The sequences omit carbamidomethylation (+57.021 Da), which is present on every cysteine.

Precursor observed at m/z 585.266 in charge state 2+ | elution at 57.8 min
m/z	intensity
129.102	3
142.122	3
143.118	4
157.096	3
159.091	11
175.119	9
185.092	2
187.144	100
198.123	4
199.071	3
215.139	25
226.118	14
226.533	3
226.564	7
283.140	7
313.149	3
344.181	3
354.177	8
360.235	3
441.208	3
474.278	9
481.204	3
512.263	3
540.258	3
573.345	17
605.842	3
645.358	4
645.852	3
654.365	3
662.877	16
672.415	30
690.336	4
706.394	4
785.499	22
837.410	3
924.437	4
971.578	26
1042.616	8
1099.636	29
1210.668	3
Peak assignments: y1 = 175.119, y6 = 690.336, y7 = 837.410, y8 = 924.437
Assignment: GGMSFSDALER
Estimated confidence: strong
Modifications: none
Calculated monoisotopic mass: 1168.5183 Da
Bonds covered: 4 of 10
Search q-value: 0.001
Organism: Fervidobacterium pennivorans
Measured neutral mass: 1168.517 Da
Residues whose order the peaks leave open: G1-M3, S6-E10
Probable co-eluting peptide: TLESPQGAWIVVNGKR (3+), giving b2 = 215.139, b3 = 344.181, y3 = 360.235, y4 = 474.278, y5 = 573.345, y6 = 672.415, y7 = 785.499, y8 = 971.578, y9 = 1042.616, y10 = 1099.636

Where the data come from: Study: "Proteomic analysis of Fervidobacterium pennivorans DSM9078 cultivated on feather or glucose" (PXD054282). The sample was sourced from Fervidobacterium pennivorans DSM 9078. Experimental condition: strain: DSM 9078; genome: CP003260. Digestion: trypsin. MS instrument: Orbitrap Exploris 480.